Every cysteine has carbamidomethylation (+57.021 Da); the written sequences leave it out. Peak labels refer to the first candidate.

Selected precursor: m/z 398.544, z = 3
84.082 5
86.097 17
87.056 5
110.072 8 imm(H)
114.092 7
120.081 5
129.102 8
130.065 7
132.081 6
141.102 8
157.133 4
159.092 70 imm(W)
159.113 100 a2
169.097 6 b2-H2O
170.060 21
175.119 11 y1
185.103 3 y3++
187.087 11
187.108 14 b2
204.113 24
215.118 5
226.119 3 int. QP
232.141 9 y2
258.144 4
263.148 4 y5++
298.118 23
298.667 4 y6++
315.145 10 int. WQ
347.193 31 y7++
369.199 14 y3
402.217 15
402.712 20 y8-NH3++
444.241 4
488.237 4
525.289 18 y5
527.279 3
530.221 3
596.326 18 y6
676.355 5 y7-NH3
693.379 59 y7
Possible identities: {"SVWQPAGVHGR": 0.99}
Modified residues: none | Theoretical neutral mass: 1192.6101 Da | Intensity explained: 68% | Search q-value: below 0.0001 | Precursor neutral mass: 1192.610 Da

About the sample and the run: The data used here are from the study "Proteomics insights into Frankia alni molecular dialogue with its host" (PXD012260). Sample source (organism): Frankia alni ACN14a. Experimental condition: strain: ACN14a. Proteins were proteolysed with trypsin. Spectra from Q Exactive.